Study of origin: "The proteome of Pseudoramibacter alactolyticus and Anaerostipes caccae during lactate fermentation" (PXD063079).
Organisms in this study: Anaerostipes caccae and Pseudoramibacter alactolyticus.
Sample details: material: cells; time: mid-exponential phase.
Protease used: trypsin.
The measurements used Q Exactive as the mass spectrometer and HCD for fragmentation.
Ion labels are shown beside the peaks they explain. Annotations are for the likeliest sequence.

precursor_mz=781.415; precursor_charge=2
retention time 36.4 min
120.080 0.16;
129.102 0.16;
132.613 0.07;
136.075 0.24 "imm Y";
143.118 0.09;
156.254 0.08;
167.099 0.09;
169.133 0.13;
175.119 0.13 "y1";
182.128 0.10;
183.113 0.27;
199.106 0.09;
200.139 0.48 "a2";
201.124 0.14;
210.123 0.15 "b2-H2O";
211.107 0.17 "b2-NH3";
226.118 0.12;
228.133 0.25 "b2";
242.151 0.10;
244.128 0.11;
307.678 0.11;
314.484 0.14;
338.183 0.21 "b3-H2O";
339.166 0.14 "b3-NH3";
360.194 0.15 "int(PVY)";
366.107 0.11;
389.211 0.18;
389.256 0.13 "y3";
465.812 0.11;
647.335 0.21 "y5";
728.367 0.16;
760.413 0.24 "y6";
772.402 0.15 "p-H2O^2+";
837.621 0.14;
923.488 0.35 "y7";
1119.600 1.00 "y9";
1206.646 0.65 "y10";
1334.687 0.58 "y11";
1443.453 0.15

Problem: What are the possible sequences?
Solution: QVQSPVYLEETIR (99%)